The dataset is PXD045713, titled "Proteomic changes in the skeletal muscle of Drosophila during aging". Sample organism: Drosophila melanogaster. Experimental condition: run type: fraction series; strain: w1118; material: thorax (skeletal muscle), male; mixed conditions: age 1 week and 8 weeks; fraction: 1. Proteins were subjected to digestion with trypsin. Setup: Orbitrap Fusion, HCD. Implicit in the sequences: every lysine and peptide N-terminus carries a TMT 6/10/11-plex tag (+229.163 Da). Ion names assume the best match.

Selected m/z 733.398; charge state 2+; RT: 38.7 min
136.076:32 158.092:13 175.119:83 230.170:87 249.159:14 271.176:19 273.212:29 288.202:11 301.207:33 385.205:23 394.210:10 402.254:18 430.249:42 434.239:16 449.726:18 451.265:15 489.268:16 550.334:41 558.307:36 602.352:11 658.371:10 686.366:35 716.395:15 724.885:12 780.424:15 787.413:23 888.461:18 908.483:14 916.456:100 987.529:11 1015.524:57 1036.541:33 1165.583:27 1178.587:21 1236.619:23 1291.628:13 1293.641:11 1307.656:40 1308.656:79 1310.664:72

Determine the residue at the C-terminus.
R = arginine.

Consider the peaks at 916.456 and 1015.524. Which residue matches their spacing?
A difference of 99.068 is observed; it matches valine (V), residue mass 99.068.

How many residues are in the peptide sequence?
Its length is 10 residues.

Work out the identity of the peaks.
175.12 -> y1 +R, 288.20 -> y2 +L, 451.27 -> y3 +Y, 550.33 -> y4 +V, 780.42 -> y6 +TE, 908.48 -> y7 +Q, 1036.54 -> y8 +Q, 1165.58 -> y9 +E, 301.21 -> b1 +A, 430.25 -> b2 +E, 558.31 -> b3 +Q, 686.37 -> b4 +Q, 787.41 -> b5 +T, 916.46 -> b6 +E, 1015.52 -> b7 +V, 1178.59 -> b8 +Y, 158.09 -> y1-NH3, 271.18 -> y2-NH3, 434.24 -> y3-NH3, 273.21 -> a1, 402.25 -> a2, 658.37 -> a4, 888.46 -> a6, 987.53 -> a7, 724.89 -> precursor-NH3^2, 136.08 -> imm Y, 230.17 -> tag ion

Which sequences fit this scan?
AEQQTEVYLR (prob. 0.99)

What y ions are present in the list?
y1, y2, y3, y4, y6, y7, y8 and y9.

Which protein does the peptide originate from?
RE18590p (CG13497, Q86P20), residues 236 to 245 (other genes whose proteins hold it: 1).

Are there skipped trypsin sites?
No site was missed.